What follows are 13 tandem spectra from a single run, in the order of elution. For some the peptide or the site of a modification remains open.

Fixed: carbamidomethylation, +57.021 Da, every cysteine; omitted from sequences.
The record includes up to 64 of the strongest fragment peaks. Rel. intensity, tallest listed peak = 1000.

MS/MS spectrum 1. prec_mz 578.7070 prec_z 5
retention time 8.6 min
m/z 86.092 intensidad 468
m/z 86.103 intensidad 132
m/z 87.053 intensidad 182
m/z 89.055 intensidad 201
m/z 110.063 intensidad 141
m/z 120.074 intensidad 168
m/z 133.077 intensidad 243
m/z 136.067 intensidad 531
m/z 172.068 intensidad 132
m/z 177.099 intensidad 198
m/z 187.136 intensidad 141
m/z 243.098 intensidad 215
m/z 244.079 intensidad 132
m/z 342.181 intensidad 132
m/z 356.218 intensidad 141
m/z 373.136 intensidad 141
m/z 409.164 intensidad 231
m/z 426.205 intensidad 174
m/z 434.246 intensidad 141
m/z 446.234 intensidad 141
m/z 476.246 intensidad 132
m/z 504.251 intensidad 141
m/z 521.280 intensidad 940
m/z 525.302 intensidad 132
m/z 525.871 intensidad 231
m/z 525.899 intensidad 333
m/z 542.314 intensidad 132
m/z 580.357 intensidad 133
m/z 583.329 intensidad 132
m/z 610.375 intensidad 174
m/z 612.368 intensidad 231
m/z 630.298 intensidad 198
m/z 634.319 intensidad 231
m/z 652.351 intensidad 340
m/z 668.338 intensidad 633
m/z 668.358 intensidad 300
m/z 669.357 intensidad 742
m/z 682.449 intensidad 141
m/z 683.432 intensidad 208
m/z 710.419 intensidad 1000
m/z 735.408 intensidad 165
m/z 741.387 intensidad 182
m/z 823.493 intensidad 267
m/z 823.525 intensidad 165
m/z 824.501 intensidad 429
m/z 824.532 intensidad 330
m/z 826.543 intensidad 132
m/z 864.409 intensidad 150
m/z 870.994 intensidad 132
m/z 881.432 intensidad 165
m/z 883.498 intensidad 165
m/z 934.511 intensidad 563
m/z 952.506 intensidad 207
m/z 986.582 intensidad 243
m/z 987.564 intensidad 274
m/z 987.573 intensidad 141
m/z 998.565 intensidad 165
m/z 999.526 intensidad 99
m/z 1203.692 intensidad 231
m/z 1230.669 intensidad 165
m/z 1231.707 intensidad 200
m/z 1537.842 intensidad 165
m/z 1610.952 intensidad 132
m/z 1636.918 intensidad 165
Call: MLRPLVIYPFHLGVTEAGNLFSSSIK
ID confidence: fairly confident, 90%
Molecular formula: C135H213N33O35S; Bonds covered: 8 of 25; Protein: 4-hydroxy-3-methylbut-2-en-1-yl diphosphate synthase (flavodoxin) (ispG, O25342); Protein positions: 188-213
Identified fragments:
y5	521.280
y6	668.358
y9	952.506
b7	823.525
b8	986.582
b9++	542.314
b13	1537.842
b14	1636.918
y9-H2O	934.511
y13-NH3++	668.338

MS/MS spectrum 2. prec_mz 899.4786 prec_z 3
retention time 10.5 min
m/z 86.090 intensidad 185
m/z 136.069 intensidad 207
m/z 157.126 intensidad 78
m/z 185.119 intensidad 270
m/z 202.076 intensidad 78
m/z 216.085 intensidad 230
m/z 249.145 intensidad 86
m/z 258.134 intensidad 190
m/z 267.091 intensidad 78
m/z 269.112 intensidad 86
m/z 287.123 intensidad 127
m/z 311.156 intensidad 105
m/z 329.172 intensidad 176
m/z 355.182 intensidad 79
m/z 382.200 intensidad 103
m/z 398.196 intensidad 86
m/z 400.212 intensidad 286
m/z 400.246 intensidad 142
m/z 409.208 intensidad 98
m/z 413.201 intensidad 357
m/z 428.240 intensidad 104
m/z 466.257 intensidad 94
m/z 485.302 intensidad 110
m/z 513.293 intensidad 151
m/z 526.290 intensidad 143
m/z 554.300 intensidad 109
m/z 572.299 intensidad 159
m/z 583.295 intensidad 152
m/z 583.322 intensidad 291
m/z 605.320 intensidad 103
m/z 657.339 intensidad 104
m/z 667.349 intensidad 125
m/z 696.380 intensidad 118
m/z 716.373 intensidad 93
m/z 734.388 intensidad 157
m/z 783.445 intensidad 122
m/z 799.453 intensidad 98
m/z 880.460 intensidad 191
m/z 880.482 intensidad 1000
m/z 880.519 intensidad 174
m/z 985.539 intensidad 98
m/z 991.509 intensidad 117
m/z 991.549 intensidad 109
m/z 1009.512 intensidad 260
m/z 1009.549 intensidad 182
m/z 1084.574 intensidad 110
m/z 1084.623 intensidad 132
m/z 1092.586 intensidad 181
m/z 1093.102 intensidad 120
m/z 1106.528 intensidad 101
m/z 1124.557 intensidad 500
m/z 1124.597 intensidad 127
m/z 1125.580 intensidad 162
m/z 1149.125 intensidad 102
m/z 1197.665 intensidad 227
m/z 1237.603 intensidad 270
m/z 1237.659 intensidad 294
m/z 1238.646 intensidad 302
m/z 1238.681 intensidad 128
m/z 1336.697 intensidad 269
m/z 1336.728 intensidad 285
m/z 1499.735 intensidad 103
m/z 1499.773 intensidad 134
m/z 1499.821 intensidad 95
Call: IASQIGSGLTGVLYVLDEPSIGLHEK
ID confidence: fairly confident, 90%
Molecular formula: C121H198N30O39; Bonds covered: 12 of 25; Protein: UvrABC system protein A (uvrA, P56474); Protein positions: 490-515
Identified fragments:
y4	526.290
y5	583.322
y7	783.445
y8	880.482
y9	1009.549
y10	1124.557
y11	1237.659
y12	1336.697
y13	1499.773
y21++	1092.586
y22++	1149.125
b4	400.212
b5	513.293
b11	985.539
b13	1197.665
y9-H2O	991.509
y10-H2O	1106.528
b8-H2O	696.380

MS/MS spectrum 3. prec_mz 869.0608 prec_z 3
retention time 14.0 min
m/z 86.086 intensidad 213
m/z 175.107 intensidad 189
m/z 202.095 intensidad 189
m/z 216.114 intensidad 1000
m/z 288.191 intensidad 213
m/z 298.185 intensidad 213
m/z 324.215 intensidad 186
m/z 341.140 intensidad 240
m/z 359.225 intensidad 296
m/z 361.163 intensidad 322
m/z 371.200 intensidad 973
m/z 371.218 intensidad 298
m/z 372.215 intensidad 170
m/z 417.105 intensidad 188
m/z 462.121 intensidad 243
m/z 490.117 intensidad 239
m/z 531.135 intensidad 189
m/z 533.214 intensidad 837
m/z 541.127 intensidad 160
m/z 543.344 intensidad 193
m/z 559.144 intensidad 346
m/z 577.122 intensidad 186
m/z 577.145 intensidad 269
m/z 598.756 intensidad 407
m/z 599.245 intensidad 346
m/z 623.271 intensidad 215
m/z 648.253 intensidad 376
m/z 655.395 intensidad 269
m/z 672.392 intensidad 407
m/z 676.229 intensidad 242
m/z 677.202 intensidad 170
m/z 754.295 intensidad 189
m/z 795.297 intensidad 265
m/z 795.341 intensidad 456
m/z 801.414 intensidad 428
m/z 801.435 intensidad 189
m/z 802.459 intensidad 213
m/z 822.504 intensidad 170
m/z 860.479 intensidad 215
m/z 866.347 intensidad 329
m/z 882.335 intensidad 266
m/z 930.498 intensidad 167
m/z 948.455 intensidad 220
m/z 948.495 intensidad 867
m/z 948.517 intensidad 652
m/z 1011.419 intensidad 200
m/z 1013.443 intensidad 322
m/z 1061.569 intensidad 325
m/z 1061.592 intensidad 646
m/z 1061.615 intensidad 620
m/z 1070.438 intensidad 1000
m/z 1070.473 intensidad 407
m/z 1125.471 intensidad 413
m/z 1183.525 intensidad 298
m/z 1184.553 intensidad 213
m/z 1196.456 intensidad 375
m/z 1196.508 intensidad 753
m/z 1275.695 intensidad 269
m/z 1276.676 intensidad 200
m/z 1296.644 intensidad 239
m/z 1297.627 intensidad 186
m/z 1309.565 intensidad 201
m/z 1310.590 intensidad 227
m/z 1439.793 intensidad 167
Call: DLEKHMQENAILIGFAFDGDADR
ID confidence: fairly confident, 90%
Molecular formula: C113H173N31O38S; Bonds covered: 9 of 22
Identified fragments:
y6	648.253
y7	795.341
y8	866.347
y9	1013.443
y10	1070.438
y11	1183.525
y12	1296.644
b9	1125.471
b10	1196.508
b10++	598.756

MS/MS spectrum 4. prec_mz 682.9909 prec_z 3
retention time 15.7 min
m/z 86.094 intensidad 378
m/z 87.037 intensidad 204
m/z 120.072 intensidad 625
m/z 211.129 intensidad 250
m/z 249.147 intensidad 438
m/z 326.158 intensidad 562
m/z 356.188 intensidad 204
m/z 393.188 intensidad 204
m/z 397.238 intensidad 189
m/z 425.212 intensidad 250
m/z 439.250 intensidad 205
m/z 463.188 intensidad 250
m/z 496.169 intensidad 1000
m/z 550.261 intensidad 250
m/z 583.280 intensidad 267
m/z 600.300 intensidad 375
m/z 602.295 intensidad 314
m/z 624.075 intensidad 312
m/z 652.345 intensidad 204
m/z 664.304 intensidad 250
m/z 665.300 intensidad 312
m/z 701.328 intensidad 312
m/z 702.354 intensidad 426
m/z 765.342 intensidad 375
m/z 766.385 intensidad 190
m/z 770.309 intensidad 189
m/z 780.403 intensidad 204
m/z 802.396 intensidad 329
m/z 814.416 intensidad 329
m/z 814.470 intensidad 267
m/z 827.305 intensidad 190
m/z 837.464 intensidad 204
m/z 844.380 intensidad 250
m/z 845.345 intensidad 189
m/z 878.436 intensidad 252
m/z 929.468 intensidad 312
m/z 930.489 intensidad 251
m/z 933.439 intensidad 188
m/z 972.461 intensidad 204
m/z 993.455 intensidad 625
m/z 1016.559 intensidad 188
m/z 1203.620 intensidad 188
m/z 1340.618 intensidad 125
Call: LYDTFGFPLDLTNDM[Oxidation]LR
ID confidence: fairly confident, 90%
Molecular formula: C93H139N21O29S; Bonds covered: 6 of 16; Protein: Alanine--tRNA ligase (alaS, P56452); Protein positions: 385-401
Identified fragments:
y4	550.261
y5	664.304
y6	765.342
y7	878.436
y8	993.455
y10	1203.620
y10++	602.295
b7	844.380
y8-CH4SO	929.468
int. PLDL	439.250
Imm-L/I	86.094

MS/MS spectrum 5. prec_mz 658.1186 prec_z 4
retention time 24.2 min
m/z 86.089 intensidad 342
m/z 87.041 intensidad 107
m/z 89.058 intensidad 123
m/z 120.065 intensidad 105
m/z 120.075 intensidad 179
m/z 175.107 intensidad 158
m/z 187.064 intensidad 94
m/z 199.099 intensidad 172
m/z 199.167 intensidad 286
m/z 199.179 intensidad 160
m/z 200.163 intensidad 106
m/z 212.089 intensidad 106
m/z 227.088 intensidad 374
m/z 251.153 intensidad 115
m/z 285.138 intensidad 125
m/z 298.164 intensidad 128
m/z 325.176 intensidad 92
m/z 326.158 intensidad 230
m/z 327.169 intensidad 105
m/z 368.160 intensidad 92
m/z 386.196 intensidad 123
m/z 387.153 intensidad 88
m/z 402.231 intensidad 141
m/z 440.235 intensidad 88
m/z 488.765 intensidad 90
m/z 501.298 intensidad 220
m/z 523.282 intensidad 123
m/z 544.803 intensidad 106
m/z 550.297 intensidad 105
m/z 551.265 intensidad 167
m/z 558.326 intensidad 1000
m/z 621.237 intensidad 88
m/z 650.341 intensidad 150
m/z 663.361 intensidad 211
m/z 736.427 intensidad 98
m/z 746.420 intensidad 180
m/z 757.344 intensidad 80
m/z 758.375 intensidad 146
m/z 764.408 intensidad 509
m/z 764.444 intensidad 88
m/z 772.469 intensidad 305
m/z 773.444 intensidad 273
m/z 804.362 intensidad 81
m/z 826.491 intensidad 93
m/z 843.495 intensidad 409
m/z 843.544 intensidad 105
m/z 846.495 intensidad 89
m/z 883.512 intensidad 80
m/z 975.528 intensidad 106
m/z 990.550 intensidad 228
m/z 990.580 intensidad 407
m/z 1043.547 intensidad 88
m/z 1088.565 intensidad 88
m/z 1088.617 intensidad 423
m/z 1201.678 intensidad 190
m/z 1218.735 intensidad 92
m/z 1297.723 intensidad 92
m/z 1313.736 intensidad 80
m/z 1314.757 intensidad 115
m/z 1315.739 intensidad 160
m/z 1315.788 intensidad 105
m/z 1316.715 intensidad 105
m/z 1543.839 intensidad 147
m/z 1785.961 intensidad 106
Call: LLPTTHLLTPNLPEVFALTGVQVR
ID confidence: fairly confident, 90%
Molecular formula: C122H201N31O33; Bonds covered: 9 of 23; Protein: hydroxymethylpyrimidine kinase (thiD, A0A7K1P0S0); Protein positions: 130-153
Identified fragments:
y4	501.298
y4++	251.153
y5	558.326
y7	772.469
y8	843.495
y9	990.550
y12	1315.739
b6	663.361
b9	990.580
b11	1201.678
b12	1314.757
y8-NH3	826.491
y12-H2O	1297.723
y18-NH3++	975.528
a2	199.179
int. TGVQ	386.196
int. PNLPEV	650.341

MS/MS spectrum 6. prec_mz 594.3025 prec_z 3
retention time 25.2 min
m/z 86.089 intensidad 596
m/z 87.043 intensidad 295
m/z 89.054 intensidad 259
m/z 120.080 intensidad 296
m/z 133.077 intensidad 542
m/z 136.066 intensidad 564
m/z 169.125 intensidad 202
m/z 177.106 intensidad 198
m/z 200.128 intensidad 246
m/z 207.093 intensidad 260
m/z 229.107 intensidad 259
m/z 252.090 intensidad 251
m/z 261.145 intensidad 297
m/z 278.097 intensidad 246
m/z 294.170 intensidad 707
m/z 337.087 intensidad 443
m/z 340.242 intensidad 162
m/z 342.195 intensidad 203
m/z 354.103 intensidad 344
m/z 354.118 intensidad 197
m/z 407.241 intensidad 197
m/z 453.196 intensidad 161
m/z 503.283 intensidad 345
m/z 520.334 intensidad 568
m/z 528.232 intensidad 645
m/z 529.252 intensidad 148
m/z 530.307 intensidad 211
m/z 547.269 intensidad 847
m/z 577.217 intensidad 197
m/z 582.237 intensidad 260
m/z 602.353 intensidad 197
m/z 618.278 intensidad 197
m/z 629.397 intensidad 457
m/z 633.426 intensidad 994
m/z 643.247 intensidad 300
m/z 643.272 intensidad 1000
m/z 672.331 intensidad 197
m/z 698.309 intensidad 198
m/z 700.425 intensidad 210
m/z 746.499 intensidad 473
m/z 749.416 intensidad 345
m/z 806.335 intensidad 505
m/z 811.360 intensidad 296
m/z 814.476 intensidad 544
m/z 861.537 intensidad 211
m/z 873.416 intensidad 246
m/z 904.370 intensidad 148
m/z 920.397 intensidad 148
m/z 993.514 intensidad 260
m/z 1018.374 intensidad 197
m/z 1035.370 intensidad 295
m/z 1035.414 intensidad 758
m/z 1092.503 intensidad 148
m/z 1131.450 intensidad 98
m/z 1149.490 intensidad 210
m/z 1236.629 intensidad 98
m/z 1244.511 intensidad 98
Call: HNYIDYNDLLLLFK
ID confidence: fairly confident, 90%
Molecular formula: C85H125N19O23; Bonds covered: 6 of 13
Identified fragments:
y4	520.334
y5	633.426
y6	746.499
y7	861.537
b5	643.272
b6	806.335
b7	920.397
b8	1035.414
y10-NH3	1236.629
b8-NH3	1018.374
b9-NH3	1131.450
Imm-F	120.080

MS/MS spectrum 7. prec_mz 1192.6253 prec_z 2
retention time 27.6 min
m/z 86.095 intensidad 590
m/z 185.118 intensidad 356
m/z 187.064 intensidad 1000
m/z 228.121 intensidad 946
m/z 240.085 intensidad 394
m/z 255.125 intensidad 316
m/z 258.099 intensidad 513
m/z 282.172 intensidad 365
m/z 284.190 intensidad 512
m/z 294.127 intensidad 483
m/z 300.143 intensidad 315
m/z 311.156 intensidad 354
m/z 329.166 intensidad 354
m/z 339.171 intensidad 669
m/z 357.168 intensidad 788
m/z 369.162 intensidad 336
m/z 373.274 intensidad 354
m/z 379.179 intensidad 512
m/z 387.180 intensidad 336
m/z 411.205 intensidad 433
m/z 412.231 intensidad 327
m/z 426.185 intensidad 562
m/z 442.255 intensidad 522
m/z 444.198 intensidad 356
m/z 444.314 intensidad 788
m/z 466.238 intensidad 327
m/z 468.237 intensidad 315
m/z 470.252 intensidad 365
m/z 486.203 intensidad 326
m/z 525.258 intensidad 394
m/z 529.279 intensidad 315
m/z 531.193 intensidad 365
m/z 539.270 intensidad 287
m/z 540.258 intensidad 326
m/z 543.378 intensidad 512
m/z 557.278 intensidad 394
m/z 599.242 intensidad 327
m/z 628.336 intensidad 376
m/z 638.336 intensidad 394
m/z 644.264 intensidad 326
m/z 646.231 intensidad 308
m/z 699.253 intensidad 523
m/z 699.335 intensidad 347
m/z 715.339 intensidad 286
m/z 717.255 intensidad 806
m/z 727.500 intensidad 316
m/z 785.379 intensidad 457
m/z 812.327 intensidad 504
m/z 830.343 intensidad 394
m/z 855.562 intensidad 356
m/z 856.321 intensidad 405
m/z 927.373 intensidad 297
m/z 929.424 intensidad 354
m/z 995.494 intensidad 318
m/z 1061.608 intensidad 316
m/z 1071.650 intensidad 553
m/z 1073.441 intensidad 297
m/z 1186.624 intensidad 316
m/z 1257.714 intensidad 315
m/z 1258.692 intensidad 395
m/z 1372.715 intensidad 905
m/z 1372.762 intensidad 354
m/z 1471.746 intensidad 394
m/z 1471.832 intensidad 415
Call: GLGEISVEQVDADDTQALVALIK
ID confidence: fairly confident, 90%
Molecular formula: C103H174N26O38; Bonds covered: 11 of 22
Identified fragments:
y3	373.274
y4	444.314
y5	543.378
y7	727.500
y8	855.562
y10	1071.650
y12	1257.714
y13	1372.715
b4	357.168
b5	470.252
b6	557.278
b4-H2O	339.171
b6-H2O	539.270
b7-H2O	638.336
b10-NH3	995.494
Imm-L/I	86.095

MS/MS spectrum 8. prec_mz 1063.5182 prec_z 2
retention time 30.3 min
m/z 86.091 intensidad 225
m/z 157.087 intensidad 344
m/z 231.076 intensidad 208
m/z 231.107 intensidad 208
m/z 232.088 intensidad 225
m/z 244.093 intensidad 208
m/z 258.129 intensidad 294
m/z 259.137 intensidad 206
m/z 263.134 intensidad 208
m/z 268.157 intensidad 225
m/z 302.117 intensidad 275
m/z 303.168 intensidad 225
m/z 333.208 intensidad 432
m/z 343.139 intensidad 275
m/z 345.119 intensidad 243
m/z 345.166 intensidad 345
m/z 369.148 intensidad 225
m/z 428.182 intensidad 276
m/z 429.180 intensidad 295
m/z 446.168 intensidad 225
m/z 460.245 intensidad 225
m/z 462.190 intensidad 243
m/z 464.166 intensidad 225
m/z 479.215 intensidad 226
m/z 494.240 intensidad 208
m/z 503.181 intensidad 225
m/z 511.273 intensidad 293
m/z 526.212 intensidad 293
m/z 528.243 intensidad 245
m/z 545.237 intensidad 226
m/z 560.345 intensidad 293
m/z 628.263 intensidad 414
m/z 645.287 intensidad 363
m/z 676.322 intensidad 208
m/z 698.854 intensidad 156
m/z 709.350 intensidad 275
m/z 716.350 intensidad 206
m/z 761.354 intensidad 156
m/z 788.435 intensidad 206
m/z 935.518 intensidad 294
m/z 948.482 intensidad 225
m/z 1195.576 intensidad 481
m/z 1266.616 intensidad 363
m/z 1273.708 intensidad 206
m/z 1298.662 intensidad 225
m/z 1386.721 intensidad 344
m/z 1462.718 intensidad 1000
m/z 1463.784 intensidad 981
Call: TMSSGVTPVAMEFLDNLSVK
ID confidence: fairly confident, 90%
Molecular formula: C92H152N22O31S2; Bonds covered: 5 of 19; Protein: Glycolate oxidase subunit GlcD (glcD, A0A0L0Q0W2); Protein positions: 240-259
Identified fragments:
y3	333.208
y5	560.345
y8	935.518
y11	1266.616
b8	761.354
b3-H2O	302.117
b5-H2O	446.168
b6-H2O	545.237

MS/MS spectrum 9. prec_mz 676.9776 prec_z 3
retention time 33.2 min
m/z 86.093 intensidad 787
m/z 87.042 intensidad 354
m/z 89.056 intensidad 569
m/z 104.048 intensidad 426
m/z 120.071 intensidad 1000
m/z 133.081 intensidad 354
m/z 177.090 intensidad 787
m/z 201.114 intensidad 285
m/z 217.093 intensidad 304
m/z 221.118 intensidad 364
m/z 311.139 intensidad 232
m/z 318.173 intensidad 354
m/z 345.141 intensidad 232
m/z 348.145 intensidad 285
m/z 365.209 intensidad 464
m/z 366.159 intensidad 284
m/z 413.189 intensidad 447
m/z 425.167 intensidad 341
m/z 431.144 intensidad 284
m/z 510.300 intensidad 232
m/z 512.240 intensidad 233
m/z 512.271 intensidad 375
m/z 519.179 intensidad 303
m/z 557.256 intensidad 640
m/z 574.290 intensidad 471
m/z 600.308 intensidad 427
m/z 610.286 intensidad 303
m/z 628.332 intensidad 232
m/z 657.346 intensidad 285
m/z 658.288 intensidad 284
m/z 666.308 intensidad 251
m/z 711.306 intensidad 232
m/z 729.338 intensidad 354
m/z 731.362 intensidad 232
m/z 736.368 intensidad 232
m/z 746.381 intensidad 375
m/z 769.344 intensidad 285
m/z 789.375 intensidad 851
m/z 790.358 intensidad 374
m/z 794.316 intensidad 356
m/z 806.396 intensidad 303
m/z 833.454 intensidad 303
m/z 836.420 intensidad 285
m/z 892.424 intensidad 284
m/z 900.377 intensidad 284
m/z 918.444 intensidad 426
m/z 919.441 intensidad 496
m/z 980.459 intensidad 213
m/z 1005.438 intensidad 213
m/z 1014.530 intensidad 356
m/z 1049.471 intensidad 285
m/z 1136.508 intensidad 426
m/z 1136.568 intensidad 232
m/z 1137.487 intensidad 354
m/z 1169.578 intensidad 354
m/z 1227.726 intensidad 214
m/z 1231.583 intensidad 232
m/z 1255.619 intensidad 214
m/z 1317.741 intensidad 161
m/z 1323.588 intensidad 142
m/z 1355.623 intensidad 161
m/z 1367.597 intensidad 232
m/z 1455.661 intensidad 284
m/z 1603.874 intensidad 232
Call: GFLANAATFSMENYFFAK
ID confidence: fairly confident, 90%
Molecular formula: C96H133N21O26S; Bonds covered: 5 of 17; Protein: Type IV secretion system protein CagE (cagE, Q48252); Protein positions: 505-522
Identified fragments:
y7	918.444
y8	1049.471
y9	1136.508
y12	1455.661
b6	574.290
b8	746.381
y11-NH3	1367.597
y7 isotope	919.441

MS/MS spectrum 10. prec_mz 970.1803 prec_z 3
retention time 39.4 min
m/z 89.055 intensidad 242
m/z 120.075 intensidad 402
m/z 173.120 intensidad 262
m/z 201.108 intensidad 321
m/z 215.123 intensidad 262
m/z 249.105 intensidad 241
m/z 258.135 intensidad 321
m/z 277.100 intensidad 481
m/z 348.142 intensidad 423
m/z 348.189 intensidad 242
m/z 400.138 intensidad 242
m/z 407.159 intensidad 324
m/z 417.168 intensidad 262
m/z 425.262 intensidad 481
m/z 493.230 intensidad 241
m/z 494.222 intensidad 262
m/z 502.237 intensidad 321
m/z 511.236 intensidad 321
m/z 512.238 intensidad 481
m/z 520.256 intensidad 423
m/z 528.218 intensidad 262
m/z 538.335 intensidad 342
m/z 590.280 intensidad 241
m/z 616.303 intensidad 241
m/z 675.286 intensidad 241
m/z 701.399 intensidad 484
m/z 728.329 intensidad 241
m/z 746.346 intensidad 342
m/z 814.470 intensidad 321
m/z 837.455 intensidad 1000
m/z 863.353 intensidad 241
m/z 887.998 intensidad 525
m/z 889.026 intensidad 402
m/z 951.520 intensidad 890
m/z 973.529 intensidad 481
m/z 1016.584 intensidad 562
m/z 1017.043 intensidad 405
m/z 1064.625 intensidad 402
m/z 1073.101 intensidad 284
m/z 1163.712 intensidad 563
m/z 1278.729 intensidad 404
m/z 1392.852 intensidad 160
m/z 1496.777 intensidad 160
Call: SLFEASEISGITPANLDVLHLYIHLR
ID confidence: fairly confident, 90%
Molecular formula: C133H210N34O39; Bonds covered: 9 of 25; Protein: tRNA uridine 5-carboxymethylaminomethyl modification enzyme MnmG (mnmG, P56138); Protein positions: 593-618
Identified fragments:
y3	425.262
y5	701.399
y8	1064.625
y9	1163.712
y10	1278.729
y15++	887.998
y18++	1016.584
y19++	1073.101
b3	348.189
b7-H2O	746.346

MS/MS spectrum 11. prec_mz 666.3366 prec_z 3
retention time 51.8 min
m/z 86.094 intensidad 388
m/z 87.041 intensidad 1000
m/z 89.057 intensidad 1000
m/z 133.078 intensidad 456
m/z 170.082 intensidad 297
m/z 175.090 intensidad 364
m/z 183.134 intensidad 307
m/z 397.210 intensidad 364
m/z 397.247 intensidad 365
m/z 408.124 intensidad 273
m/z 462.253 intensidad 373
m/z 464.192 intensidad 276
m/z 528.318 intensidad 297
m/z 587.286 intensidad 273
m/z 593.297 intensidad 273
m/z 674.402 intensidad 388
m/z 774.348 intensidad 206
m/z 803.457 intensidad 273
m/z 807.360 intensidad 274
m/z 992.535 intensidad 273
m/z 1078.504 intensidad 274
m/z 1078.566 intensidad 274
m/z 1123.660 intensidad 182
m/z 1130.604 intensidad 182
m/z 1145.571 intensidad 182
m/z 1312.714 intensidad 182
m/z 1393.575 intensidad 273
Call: YDELTALLSSTEVISDIK
ID confidence: tentative, 60%
Other contenders: other (tentative, 40%)
Identified fragments:
y4	462.253
y6	674.402
y7	803.457
y10	1078.566
Imm-L/I	86.094

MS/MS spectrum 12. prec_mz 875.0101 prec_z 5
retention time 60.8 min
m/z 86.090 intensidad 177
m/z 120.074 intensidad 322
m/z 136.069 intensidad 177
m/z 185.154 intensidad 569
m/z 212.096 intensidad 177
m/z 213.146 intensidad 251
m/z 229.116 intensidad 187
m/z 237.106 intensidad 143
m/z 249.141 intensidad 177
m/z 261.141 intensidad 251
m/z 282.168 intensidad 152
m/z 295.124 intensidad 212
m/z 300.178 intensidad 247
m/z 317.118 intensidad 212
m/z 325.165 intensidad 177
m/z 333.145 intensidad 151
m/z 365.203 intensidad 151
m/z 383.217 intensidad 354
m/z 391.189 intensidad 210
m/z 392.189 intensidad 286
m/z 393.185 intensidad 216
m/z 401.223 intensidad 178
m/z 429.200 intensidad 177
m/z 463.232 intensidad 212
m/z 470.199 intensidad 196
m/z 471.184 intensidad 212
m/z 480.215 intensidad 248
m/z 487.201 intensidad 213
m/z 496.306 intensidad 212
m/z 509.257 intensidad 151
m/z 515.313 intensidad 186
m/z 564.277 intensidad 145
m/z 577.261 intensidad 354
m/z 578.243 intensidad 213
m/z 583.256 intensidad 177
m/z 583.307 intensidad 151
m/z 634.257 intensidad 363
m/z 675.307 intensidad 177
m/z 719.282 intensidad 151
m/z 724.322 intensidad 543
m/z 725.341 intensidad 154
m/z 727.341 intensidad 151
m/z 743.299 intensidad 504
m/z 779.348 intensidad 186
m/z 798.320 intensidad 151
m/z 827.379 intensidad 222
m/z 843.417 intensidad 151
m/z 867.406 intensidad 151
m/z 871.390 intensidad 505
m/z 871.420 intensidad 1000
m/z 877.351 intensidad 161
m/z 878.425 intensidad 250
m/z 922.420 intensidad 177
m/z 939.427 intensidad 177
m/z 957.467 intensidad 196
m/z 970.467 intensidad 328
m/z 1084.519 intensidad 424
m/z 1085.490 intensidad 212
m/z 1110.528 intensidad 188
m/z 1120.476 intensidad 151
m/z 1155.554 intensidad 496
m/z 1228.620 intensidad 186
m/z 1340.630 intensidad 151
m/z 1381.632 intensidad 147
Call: VLSTIGSQTNYGTNTNFPNM[Oxidation]QQQLTYLNAANVFFNAMNK
ID confidence: tentative, 60%
Other contenders: other (tentative, 40%)
Identified fragments:
y3	392.189
y4	463.232
y5	577.261
y7	871.420
y8	970.467
y9	1084.519
y10	1155.554
y12	1340.630
b5-H2O	496.306

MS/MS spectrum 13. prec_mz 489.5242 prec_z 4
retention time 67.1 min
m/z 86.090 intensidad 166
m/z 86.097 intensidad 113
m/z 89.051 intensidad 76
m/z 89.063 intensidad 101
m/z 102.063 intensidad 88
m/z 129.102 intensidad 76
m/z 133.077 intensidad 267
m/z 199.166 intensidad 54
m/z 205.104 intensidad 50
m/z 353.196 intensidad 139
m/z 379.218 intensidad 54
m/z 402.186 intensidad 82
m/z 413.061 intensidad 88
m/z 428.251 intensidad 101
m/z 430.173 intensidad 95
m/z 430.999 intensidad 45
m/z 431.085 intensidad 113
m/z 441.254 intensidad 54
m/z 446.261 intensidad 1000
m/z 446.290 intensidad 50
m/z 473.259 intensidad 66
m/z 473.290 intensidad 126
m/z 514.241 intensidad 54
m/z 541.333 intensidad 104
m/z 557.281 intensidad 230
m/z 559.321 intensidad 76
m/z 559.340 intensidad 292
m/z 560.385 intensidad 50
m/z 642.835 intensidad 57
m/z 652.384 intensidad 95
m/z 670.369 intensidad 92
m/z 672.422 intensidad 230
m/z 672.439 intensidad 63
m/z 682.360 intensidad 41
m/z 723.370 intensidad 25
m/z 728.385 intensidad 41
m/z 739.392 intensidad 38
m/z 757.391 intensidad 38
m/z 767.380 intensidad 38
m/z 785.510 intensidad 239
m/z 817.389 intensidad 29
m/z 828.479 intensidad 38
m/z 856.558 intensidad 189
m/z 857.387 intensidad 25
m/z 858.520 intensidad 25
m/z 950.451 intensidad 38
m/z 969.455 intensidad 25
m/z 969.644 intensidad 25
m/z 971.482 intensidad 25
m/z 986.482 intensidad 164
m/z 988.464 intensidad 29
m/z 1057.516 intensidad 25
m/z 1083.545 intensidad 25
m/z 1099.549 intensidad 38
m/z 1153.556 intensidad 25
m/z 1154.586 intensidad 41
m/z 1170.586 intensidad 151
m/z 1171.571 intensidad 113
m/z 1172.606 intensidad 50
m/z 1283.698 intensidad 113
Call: AKLEDLSDNIAILIGTLR
ID confidence: fairly confident, 90%
Molecular formula: C86H151N23O28; Bonds covered: 5 of 17; Protein: Apolipoprotein N-acyltransferase (lnt, O24982); Protein positions: 256-273
Identified fragments:
y6	672.439
y7	785.510
y8	856.558
y9	969.644
b6	670.369
b9	986.482
b10	1099.549
b11	1170.586
b12	1283.698
b7-H2O	739.392
b9-NH3	969.455
b11-NH3	1153.556
Imm-L/I	86.097

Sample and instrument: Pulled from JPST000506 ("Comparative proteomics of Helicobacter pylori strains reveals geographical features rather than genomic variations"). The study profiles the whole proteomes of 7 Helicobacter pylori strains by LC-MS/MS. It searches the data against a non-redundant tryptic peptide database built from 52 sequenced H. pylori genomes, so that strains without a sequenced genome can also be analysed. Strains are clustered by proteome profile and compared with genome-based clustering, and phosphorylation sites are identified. Sample conditions: organism: Helicobacter pylori. Digestion: trypsin.